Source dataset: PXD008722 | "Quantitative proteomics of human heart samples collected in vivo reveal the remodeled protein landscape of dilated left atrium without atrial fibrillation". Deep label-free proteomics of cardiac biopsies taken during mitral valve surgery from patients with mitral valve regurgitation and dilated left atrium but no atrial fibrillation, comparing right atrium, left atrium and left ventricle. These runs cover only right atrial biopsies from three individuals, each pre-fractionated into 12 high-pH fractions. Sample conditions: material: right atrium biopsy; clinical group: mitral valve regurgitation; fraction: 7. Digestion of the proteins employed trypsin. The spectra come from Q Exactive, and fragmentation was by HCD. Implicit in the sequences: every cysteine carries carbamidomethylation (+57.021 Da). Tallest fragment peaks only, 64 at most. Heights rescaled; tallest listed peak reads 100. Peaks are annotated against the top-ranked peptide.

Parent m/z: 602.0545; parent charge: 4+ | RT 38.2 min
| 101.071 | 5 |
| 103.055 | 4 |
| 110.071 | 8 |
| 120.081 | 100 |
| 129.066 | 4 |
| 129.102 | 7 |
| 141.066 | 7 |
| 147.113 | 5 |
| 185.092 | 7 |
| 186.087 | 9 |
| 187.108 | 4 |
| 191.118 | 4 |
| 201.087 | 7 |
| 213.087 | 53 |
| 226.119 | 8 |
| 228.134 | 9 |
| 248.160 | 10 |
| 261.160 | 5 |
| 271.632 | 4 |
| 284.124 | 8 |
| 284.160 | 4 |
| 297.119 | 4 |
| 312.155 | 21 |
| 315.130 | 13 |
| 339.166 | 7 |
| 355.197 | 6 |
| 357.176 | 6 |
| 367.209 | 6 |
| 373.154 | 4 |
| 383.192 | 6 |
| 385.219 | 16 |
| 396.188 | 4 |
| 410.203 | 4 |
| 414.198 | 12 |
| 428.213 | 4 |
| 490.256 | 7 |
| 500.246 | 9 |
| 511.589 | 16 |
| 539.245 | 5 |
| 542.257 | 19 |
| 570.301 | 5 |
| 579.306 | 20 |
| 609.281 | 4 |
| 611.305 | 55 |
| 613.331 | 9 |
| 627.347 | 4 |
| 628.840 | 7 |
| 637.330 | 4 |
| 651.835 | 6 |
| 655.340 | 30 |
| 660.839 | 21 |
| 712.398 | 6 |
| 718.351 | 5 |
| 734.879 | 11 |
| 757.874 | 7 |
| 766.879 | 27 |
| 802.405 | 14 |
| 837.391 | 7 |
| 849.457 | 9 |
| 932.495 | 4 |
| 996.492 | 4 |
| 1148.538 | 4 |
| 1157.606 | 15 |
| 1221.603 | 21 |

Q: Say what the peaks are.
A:
147.113 y1 +K
248.160 y2 +T
385.219 y3 +H
500.246 y4 +D
613.331 y5 +I
712.398 y6 +V
849.457 y7 +H
996.492 y8 +M[+15.9949]
1221.603 y10 +PQ
611.305 y10^2
660.839 y11^2 +V
718.351 y12^2 +D
766.879 y13^2 +P
511.589 y13^3
186.087 b3 +GGA
315.130 b4 +E
414.198 b5 +V
542.257 b6 +Q
655.340 b7 +I
802.405 b8 +F
129.102 y1-18
367.209 y3-18
932.495 y8-64
1157.606 y10-64
579.306 y10-64^2
628.840 y11-64^2
651.835 y11-18^2
734.879 y13-64^2
757.874 y13-18^2
297.119 b4-18
396.188 b5-18
637.330 b7-18
627.347 a7
129.066 int GA
185.092 int PD-28
201.087 int AE
213.087 int PD
226.119 int PQ
228.134 int VQ
261.160 int IF
284.124 int APD
312.155 int PDV
339.166 int EVQ-18
357.176 int EVQ
373.154 int PQM[+15.9949]
383.192 int APDV
428.213 int AEVQ
609.281 int PQM[+15.9949]HV
101.071 Q immonium
110.071 H immonium
120.081 F immonium

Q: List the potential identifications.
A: GGAEVQIFAPDVPQM[+15.9949]HVIDHTK 0.99

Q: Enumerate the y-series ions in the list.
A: y1, y2, y3, y4, y5, y6, y7, y8, y10, y11, y12 and y13.

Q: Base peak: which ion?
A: At m/z 120.081: F immonium, corresponding to the immonium ion of phenylalanine.

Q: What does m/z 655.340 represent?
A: It is b7 at m/z 655.340: the first 7 residues (GGAEVQI), charge 1+.

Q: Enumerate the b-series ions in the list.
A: b3, b4, b5, b6, b7 and b8.